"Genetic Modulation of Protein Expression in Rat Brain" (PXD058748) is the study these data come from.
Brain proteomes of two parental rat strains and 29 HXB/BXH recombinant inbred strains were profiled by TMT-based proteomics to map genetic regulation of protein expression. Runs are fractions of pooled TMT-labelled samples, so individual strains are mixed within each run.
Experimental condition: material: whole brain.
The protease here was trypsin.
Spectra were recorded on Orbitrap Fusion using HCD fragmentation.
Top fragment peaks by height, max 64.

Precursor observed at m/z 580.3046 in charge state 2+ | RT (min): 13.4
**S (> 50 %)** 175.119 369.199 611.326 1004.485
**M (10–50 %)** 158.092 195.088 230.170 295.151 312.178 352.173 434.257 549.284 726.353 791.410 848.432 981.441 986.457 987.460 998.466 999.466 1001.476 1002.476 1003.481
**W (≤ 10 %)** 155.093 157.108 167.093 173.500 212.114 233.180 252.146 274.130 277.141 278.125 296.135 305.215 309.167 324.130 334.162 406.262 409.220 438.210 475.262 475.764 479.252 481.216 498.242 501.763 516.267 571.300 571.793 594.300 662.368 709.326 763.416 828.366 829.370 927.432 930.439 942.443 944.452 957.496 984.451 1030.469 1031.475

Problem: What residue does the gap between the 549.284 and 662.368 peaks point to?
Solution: The gap equals 113.084 and corresponds to leucine or isoleucine (L/I), which has a residue mass of 113.084.

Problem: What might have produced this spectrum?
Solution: {"(tmtpro)-EDLEGHR": 0.99}

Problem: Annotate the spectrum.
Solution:
157.108: y1-18
158.092: y1-17
167.093: internal GH-28
175.119: y1
195.088: internal GH
295.151: y2-17
305.215: cleaved tag
312.178: y2
324.130: internal EGH
352.173: y3-17
369.199: y3
406.262: a1
434.257: b1
481.216: y4-17
498.242: y4
549.284: b2
571.300: precursor-18^2+
571.793: precursor-17^2+
594.300: y5-17
611.326: y5
662.368: b3
709.326: y6-17
726.353: y6
763.416: a4
791.410: b4
848.432: b5